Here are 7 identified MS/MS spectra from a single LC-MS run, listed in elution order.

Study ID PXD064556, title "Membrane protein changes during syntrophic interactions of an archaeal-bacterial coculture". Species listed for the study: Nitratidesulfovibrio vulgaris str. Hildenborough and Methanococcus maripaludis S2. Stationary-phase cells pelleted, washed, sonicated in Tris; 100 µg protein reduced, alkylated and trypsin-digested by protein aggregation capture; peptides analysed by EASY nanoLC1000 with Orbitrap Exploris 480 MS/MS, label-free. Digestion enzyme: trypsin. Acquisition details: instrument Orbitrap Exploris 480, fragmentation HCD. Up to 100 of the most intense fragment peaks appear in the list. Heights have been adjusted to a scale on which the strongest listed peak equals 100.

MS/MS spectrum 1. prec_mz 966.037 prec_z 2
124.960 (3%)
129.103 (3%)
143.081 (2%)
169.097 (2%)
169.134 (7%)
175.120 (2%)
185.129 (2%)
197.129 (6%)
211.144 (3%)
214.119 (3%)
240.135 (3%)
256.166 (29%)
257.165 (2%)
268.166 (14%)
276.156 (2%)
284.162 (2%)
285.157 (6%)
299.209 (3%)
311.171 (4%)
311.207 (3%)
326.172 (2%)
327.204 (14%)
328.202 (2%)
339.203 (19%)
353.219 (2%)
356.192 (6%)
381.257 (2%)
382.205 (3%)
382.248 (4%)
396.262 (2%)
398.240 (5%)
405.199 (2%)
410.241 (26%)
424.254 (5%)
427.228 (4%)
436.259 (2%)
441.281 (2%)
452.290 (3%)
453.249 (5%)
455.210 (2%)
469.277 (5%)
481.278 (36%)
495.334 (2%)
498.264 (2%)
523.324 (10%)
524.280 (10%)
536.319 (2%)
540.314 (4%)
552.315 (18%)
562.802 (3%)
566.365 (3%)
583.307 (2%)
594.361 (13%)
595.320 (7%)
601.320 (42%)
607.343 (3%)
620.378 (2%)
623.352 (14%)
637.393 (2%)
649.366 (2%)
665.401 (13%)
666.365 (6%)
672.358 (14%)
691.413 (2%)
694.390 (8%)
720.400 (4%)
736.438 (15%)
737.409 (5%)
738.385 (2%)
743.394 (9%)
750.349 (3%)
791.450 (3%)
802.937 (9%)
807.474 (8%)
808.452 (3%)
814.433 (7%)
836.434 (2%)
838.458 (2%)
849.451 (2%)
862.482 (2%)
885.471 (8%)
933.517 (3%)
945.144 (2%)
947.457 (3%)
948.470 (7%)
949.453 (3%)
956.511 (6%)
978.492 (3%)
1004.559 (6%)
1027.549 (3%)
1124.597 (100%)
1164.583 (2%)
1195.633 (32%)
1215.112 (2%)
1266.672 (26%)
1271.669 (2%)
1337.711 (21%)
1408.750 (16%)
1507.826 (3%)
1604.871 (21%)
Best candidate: AAIAPVAAAAPAAAAAAPVEEK
Confidence: very strong, 99%
Calculated monoisotopic mass: 1930.0524 Da
Cleavages seen: 18 of 21
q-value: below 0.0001
Organism: Methanococcus maripaludis
Fragment annotation: y1-H2O at 129.103, b2 at 143.081, AP internal at 169.097, PV-CO internal at 169.134, AI internal at 185.129, PV internal at 197.129, AAA internal at 214.119, AAP internal at 240.135, b3 at 256.166, APV internal at 268.166, y2 at 276.156, AAAA internal at 285.157, a4 at 299.209, AAAP internal at 311.171, PVE internal at 326.172, b4 at 327.204, APVA internal at 339.203, AIAP internal at 353.219, a5 at 396.262, y3 at 405.199, PVAAA internal at 410.241, b5 at 424.254, PAAAAA internal at 453.249, PVAAAA internal at 481.278, a6 at 495.334, b6 at 523.324, y12++ at 562.802, a7 at 566.365, y5-H2O at 583.307, b7 at 594.361, y5 at 601.320, b8 at 665.401, y6 at 672.358, b9 at 736.438, y7 at 743.394, y18++ at 802.937, b10 at 807.474, y8 at 814.433, y19++ at 838.458, y9 at 885.471, y10 at 956.511, y11 at 1027.549, y12 at 1124.597, y13 at 1195.633, y14 at 1266.672, y15 at 1337.711, y16 at 1408.750, y17 at 1507.826, y18 at 1604.871

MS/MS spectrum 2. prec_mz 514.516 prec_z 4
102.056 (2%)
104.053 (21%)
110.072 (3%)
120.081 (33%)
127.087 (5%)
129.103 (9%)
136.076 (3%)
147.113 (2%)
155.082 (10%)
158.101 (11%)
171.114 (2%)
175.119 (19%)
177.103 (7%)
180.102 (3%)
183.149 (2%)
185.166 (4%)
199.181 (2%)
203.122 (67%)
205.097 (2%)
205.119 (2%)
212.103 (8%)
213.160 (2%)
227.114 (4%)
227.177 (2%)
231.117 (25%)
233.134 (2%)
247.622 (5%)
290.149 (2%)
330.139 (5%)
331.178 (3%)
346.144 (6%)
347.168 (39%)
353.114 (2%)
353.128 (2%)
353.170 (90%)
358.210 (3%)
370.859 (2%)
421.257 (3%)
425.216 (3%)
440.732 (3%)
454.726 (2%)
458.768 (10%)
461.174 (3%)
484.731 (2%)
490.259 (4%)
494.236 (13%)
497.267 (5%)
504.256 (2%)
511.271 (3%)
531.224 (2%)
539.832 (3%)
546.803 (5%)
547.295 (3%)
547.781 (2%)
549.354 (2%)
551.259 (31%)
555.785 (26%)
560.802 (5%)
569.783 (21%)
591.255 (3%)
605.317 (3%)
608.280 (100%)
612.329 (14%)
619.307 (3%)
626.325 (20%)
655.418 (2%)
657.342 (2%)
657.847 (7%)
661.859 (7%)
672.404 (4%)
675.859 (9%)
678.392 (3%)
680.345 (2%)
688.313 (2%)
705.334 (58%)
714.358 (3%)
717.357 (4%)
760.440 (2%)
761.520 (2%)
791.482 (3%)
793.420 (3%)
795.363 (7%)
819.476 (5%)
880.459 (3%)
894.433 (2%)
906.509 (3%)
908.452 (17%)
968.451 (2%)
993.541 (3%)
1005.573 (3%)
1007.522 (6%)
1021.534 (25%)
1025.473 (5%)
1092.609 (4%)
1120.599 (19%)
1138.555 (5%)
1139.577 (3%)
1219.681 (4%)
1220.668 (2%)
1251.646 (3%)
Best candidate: MVDDEKLHGILVPGGFGDR
Confidence: very strong, 99%
Calculated monoisotopic mass: 2054.0255 Da
Cleavages seen: 14 of 18
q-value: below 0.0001
Organism: Methanococcus maripaludis
Fragment annotation: immonium E at 102.056, immonium M at 104.053, immonium H at 110.072, immonium F at 120.081, PG-CO internal at 127.087, PG internal at 155.082, GI internal at 171.114, y1 at 175.119, GF-CO internal at 177.103, LV-CO internal at 185.166, IL-CO internal at 199.181, a2 at 203.122, GF internal at 205.097, PGG internal at 212.103, LV internal at 213.160, IL internal at 227.177, b2 at 231.117, y4++ at 247.622, y2 at 290.149, y3-NH3 at 330.139, b3 at 346.144, y3 at 347.168, y7++ at 353.170, LHGI internal at 421.257, b4 at 461.174, b8++ at 484.731, y4 at 494.236, PGGFGD internal at 531.224, y5 at 551.259, b10++ at 569.783, y6-NH3 at 591.255, y6 at 608.280, b11++ at 626.325, b12++ at 675.859, y7-NH3 at 688.313, y7 at 705.334, b8 at 968.451, b9 at 1025.473, b10 at 1138.555, b11 at 1251.646

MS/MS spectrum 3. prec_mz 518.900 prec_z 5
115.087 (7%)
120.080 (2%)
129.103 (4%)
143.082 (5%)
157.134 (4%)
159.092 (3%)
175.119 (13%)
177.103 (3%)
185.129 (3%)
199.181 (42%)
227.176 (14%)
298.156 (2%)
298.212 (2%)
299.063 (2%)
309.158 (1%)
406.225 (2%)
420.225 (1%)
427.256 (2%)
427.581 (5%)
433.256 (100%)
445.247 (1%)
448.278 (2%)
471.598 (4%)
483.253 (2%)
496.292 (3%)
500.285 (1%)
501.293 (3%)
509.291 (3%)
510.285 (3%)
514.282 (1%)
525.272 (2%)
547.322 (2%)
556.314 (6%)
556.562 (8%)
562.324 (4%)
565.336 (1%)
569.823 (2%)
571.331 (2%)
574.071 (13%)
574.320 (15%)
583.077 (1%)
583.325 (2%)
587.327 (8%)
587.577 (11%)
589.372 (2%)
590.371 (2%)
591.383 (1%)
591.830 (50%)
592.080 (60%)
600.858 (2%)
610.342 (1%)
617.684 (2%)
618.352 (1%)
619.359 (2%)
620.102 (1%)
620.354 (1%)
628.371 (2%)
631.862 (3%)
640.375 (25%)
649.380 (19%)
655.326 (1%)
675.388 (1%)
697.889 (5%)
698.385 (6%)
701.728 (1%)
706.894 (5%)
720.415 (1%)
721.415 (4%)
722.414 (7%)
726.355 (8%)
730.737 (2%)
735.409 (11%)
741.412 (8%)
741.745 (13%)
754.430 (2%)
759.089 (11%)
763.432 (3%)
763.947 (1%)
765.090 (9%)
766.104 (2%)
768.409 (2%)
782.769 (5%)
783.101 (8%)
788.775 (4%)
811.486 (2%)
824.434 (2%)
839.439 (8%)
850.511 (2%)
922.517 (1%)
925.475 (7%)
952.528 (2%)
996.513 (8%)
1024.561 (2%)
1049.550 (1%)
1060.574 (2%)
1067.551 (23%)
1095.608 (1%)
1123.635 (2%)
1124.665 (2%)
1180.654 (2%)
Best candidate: IIAATNRPDILDPAILRPGRFDR
Confidence: very strong, 99%
Calculated monoisotopic mass: 2589.4503 Da
Cleavages seen: 11 of 22
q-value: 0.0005
Organism: Methanococcus maripaludis
Fragment annotation: AA-CO internal at 115.087, immonium F at 120.080, AA internal at 143.082, IA-CO internal at 157.134, y1 at 175.119, IA internal at 185.129, a2 at 199.181, b2 at 227.176, b3 at 298.212, y11+++ at 433.256, y12+++ at 471.598, y8-NH3++ at 500.285, y13+++ at 509.291, y9++ at 565.336, y10++ at 600.858, y16+++ at 617.684, y11-H2O++ at 640.375, y11++ at 649.380, y12-H2O++ at 697.889, y12-NH3++ at 698.385, y12++ at 706.894, y19+++ at 741.412, y19+++ isotope at 741.745, y13-H2O++ at 754.430, y13++ at 763.432, y20+++ at 765.090, y21+++ at 788.775, b9 at 952.528

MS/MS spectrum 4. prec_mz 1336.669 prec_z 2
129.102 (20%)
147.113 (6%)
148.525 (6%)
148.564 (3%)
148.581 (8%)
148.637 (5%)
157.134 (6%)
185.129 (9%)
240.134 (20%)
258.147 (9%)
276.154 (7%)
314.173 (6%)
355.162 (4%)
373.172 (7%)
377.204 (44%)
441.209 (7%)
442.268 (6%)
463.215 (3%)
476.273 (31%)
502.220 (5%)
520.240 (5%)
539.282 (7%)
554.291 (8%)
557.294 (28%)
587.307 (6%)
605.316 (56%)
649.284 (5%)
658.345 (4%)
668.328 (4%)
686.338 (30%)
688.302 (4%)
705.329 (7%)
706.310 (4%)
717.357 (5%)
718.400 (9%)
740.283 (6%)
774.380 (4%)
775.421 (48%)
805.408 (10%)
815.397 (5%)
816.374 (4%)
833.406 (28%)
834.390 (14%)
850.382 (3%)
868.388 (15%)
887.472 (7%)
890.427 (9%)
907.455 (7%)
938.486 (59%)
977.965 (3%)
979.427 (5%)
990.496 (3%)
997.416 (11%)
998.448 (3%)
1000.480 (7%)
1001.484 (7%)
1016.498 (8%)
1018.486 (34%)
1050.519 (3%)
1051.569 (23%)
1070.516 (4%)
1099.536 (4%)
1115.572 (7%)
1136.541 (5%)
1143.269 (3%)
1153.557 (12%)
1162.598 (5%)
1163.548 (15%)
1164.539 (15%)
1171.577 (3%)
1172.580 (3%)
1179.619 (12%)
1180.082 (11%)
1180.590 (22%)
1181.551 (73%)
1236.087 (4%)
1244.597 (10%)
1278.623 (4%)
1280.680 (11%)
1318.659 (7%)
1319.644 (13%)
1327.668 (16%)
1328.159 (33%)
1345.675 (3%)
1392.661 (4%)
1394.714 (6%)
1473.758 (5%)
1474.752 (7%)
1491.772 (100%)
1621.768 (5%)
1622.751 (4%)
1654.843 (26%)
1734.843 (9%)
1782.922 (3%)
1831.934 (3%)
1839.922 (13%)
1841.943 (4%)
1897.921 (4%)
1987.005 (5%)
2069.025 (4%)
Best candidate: AIEKDEFGQYPNTQIYGIEVTEK
Confidence: very strong, 99%
Calculated monoisotopic mass: 2671.3017 Da
Cleavages seen: 21 of 22
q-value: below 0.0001
Organism: Methanococcus maripaludis
Fragment annotation: y1-H2O at 129.102, y1 at 147.113, a2 at 157.134, b2 at 185.129, y2-H2O at 258.147, y2 at 276.154, b3 at 314.173, EKD-H2O internal at 355.162, EKD internal at 373.172, y3 at 377.204, PNTQ internal at 441.209, b4 at 442.268, y4 at 476.273, KDEF internal at 520.240, b5-H2O at 539.282, PNTQI internal at 554.291, b5 at 557.294, y5-H2O at 587.307, y5 at 605.316, a6 at 658.345, b6-H2O at 668.328, b6 at 686.338, PNTQIY internal at 717.357, y6 at 718.400, y7 at 775.421, a7 at 805.408, b7-H2O at 815.397, b7-NH3 at 816.374, b7 at 833.406, b8 at 890.427, y8 at 938.486, b17++ at 977.965, a9 at 990.496, b9-H2O at 1000.480, b9-H2O isotope at 1001.484, b9 at 1018.486, y9 at 1051.569, a10 at 1153.557, y10-NH3 at 1162.598, b10-H2O at 1163.548, b10-NH3 at 1164.539, y20-NH3++ at 1171.577, y10 at 1179.619, y20++ at 1180.082, y20++ isotope at 1180.590, b10 at 1181.551, y21-NH3++ at 1236.087, y21++ at 1244.597, y11 at 1280.680, prec-H2O++ at 1327.668, prec-NH3++ at 1328.159, b12 at 1392.661, y12 at 1394.714, y13-H2O at 1473.758, y13-NH3 at 1474.752, y13 at 1491.772, b14 at 1621.768, y14 at 1654.843, b15 at 1734.843, y16 at 1839.922, b16 at 1897.921, y17 at 1987.005

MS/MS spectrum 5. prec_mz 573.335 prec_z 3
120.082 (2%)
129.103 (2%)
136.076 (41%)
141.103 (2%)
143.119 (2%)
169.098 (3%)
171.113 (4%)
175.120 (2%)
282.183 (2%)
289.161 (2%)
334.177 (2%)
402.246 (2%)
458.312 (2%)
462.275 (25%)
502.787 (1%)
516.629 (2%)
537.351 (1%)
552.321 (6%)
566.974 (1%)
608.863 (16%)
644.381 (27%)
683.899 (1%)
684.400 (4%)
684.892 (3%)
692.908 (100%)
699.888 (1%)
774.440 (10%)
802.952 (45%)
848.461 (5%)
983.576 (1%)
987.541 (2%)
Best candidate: IGYPALVRPSYVLGGR
Confidence: very strong, 99%
Calculated monoisotopic mass: 1716.9675 Da
Cleavages seen: 11 of 15
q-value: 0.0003
Organism: Methanococcus maripaludis
Fragment annotation: immonium Y at 136.076, PA-CO internal at 141.103, a2 at 143.119, PA internal at 169.098, b2 at 171.113, y1 at 175.120, PAL internal at 282.183, y3 at 289.161, b3 at 334.177, y4 at 402.246, y13+++ at 462.275, y9++ at 502.787, y14+++ at 516.629, PALVR internal at 537.351, y10++ at 552.321, y11++ at 608.863, y12++ at 644.381, y13-H2O++ at 683.899, y13-NH3++ at 684.400, y13++ at 692.908, y14++ at 774.440, y15++ at 802.952, y8 at 848.461, y9-NH3 at 987.541

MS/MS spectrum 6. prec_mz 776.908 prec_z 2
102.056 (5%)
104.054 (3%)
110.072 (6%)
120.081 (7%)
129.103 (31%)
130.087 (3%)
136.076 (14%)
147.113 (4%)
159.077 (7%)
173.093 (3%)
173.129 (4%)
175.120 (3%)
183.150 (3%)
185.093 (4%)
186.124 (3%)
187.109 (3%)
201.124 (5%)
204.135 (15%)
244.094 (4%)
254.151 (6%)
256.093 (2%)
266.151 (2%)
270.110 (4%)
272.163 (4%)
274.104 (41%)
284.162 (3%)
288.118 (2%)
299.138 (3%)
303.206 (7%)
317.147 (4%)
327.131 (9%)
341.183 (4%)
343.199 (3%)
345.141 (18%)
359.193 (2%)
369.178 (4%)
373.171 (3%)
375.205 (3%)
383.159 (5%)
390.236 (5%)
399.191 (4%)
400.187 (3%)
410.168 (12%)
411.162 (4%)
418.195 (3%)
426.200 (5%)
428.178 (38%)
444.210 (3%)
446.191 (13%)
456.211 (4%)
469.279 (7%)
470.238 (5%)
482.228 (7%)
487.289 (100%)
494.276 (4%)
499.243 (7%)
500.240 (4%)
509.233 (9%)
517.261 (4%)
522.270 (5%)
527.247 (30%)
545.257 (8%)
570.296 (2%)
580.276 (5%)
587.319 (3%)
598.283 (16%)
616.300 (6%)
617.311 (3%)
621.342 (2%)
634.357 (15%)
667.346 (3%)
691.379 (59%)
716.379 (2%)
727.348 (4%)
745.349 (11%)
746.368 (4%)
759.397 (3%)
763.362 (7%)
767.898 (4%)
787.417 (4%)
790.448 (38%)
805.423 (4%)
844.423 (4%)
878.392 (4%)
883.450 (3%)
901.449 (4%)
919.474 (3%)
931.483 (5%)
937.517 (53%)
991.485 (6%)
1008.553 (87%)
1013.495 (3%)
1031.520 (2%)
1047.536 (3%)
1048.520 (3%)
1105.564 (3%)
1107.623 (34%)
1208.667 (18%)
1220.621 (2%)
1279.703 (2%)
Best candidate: TGDATVAFVGFPSVGK
Confidence: very strong, 99%
Calculated monoisotopic mass: 1551.7933 Da
Cleavages seen: 14 of 15
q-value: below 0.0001
Organism: Methanococcus maripaludis
Fragment annotation: immonium F at 120.081, y1-H2O at 129.103, y1-NH3 at 130.087, y1 at 147.113, b2 at 159.077, AT internal at 173.093, TV-CO internal at 173.129, PS internal at 185.093, y2-H2O at 186.124, y2-NH3 at 187.109, TV internal at 201.124, y2 at 204.135, GDA internal at 244.094, ATV-H2O internal at 254.151, b3-H2O at 256.093, PSV-H2O internal at 266.151, DAT-H2O internal at 270.110, ATV internal at 272.163, b3 at 274.104, PSV internal at 284.162, DAT internal at 288.118, y3 at 303.206, a4 at 317.147, b4-H2O at 327.131, PSVG internal at 341.183, ATVA internal at 343.199, b4 at 345.141, AFVG internal at 375.205, y4 at 390.236, a5 at 418.195, b5-H2O at 428.178, b5 at 446.191, y5-H2O at 469.279, y5 at 487.289, a6 at 517.261, b6-H2O at 527.247, b6 at 545.257, b7-H2O at 598.283, b7 at 616.300, y6 at 634.357, y7 at 691.379, b8-H2O at 745.349, b8 at 763.362, prec-H2O++ at 767.898, y8 at 790.448, b9-H2O at 844.423, b10-H2O at 901.449, y9 at 937.517, y10 at 1008.553, b11-H2O at 1048.520, y11 at 1107.623, y12 at 1208.667, y13 at 1279.703

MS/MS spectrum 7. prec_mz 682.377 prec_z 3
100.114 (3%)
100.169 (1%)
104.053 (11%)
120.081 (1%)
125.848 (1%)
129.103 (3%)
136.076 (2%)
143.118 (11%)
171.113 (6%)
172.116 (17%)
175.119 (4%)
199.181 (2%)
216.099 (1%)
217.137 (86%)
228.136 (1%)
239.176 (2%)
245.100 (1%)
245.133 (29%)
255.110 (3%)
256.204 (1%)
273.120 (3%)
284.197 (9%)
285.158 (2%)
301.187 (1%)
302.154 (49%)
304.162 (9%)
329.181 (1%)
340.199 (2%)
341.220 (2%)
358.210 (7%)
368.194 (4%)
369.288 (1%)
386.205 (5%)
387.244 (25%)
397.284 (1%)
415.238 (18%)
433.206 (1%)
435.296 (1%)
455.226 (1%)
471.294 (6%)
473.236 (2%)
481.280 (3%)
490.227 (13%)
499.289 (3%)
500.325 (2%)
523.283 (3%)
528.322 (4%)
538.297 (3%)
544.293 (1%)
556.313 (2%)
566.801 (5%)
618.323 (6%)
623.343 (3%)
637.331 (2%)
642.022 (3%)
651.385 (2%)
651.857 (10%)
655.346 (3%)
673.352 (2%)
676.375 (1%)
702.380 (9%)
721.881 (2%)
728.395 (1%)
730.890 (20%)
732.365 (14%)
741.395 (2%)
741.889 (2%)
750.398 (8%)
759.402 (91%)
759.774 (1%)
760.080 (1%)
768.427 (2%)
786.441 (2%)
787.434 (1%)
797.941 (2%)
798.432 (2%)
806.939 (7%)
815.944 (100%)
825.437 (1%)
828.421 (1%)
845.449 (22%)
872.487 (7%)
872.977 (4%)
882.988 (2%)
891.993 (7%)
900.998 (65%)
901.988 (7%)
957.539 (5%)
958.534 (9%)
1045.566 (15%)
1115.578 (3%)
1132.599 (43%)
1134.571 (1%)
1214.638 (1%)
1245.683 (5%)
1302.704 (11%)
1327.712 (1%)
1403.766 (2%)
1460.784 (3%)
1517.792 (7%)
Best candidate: MIGIIGGTGISSILNKGEER
Confidence: very strong, 99%
Calculated monoisotopic mass: 2044.0987 Da
Cleavages seen: 19 of 19
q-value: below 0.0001
Organism: Methanococcus maripaludis
Fragment annotation: immonium M at 104.053, IG-CO internal at 143.118, IG internal at 171.113, y1 at 175.119, GGT internal at 216.099, a2 at 217.137, LN internal at 228.136, b2 at 245.133, GGTG internal at 273.120, IGI internal at 284.197, b3 at 302.154, y2 at 304.162, IGGT internal at 329.181, ILN internal at 341.220, a4 at 387.244, IGII internal at 397.284, b4 at 415.238, y3 at 433.206, y4 at 490.227, a5 at 500.325, y9++ at 523.283, b5 at 528.322, y10++ at 566.801, y5 at 618.323, y11++ at 623.343, y12++ at 651.857, prec-H2O+++ at 676.375, y13++ at 702.380, y14-H2O++ at 721.881, y14++ at 730.890, y6 at 732.365, y15-H2O++ at 750.398, y15++ at 759.402, y16-H2O++ at 806.939, y16++ at 815.944, y7-NH3 at 828.421, y7 at 845.449, y17++ at 872.487, y18-H2O++ at 891.993, y18++ at 900.998, y19++ at 957.539, y8 at 958.534, y9 at 1045.566, y10-NH3 at 1115.578, y10 at 1132.599, y11 at 1245.683, y12 at 1302.704, y14 at 1460.784, y15 at 1517.792